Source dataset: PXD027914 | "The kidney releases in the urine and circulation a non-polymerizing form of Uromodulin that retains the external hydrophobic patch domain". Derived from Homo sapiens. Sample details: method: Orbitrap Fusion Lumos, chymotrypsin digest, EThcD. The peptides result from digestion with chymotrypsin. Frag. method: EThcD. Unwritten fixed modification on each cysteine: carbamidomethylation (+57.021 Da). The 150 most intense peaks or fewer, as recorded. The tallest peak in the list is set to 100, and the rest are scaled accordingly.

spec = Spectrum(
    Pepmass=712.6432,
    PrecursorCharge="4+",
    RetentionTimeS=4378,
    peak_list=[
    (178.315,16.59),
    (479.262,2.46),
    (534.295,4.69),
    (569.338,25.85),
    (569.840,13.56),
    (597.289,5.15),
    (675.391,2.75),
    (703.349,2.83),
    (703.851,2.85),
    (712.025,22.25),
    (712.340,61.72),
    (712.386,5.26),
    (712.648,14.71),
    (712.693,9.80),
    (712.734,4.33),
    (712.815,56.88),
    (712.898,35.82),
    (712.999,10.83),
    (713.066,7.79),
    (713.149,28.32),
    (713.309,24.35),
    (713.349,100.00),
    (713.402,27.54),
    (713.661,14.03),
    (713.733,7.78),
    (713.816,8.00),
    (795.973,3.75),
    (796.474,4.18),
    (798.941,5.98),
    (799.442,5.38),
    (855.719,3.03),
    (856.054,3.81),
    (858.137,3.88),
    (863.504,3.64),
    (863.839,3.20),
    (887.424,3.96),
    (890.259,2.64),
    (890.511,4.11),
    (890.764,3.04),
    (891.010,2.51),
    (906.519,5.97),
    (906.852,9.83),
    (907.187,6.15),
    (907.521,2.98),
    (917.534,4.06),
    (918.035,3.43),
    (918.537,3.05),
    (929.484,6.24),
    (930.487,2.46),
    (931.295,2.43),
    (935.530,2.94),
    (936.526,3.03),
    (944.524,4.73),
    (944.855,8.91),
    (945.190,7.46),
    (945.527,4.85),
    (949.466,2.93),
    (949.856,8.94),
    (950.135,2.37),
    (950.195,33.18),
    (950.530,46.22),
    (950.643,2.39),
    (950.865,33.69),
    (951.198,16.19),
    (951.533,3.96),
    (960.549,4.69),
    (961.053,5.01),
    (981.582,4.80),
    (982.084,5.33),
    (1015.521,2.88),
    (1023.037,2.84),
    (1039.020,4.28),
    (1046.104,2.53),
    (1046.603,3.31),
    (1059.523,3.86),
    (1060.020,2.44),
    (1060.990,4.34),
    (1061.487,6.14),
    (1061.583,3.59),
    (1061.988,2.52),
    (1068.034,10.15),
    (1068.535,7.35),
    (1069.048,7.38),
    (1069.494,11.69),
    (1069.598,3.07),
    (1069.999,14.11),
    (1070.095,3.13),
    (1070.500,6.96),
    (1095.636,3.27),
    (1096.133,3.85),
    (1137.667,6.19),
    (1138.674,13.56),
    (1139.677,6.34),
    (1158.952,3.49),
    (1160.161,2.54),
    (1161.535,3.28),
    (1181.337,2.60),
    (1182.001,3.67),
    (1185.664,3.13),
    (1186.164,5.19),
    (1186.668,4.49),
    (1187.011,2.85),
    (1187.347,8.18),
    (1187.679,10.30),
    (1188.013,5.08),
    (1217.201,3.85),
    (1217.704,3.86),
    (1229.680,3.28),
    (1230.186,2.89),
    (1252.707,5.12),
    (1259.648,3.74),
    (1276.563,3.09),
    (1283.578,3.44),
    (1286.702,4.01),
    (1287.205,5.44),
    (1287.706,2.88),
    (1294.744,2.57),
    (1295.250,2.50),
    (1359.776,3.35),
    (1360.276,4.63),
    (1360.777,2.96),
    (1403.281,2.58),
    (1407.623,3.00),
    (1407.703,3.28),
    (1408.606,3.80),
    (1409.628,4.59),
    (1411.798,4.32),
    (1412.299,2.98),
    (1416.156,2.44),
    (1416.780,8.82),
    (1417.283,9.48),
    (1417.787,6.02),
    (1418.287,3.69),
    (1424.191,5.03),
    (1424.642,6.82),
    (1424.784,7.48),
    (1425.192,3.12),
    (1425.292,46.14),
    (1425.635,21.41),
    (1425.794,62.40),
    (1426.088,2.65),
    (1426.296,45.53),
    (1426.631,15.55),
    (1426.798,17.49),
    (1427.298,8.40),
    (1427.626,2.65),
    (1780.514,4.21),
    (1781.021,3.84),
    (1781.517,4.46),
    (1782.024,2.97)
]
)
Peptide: IFNSEAHLLPILPKDKKEVEIREE
Certainty: 0.99
Modifications: none; Chemical formula: C129H211N33O39; Monoisotopic mass: 2846.5542 Da; Precursor mass error: -3.7 ppm; Intensity explained: 11%; Bond coverage: 11 of 23; Species: Homo sapiens; Precursor neutral mass: 2846.544 Da
Ion assignments: z7 (887.424), z8 +K (1015.521), z13 2+ (798.941), z16 2+ +LPI (960.549), z20 2+ (1185.664), c4 (479.262), c8 (929.484), c11 +LPI (1252.707), c14 2+ +LPK (795.973), c16 2+ +DK (917.534), c17 2+ +K (981.582), c18 2+ +E (1046.104), c19 2+ +V (1095.636), c20 2+ +E (1160.161), c22 2+ +IR (1294.744), c23 3+ +E (906.519), z10+H (1259.648), precursor 4+ (712.648), precursor 3+ (949.856), c14 2+ isotope (796.474), z13 2+ isotope (799.442), c23 3+ isotope (906.852), c23 3+ 2nd isotope (907.187), c23 3+ 3rd isotope (907.521), c16 2+ isotope (918.035), c16 2+ 2nd isotope (918.537), c8 isotope (930.487), z16 2+ isotope (961.053), c17 2+ isotope (982.084), c18 2+ isotope (1046.603), c19 2+ isotope (1096.133), z20 2+ isotope (1186.164), z20 2+ 2nd isotope (1186.668), c22 2+ isotope (1295.250)